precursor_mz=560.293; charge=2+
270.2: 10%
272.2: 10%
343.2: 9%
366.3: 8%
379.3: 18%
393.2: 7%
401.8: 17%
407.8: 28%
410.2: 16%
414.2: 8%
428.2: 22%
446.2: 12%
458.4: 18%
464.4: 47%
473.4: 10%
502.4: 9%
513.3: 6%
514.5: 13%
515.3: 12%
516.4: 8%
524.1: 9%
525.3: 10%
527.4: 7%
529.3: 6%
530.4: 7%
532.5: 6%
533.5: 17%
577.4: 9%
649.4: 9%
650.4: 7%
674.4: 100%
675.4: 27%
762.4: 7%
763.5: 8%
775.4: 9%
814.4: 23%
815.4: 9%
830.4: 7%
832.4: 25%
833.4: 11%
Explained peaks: y6 at 674.4, y9-H2O^2 at 464.4, y6 M+1 at 675.4, y8 at 832.4, b5-H2O at 428.2, b5 at 446.2, y8 M+1 at 833.4, y9^2 at 473.4, b6-H2O at 525.3, b3-H2O at 270.2, y2 at 272.2, y3 at 343.2, y7 at 775.4, y5 at 577.4, y4 at 414.2, b9-H2O at 830.4
Candidate sequences:
1. SSIGTPYAAPR	99%
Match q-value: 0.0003; Organism: Trypanosoma cruzi; Measured neutral mass: 1118.571 Da

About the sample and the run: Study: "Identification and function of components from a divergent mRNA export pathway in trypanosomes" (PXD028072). In terms of species, the sample is from Trypanosoma cruzi Dm28c. Conditions of this sample: strain: Dm28c; genotype: wild type. The sample was digested using trypsin. Mass spectrometer used: LTQ Orbitrap XL ETD. Fragment masses are of low resolution, good to about 0.5 m/z.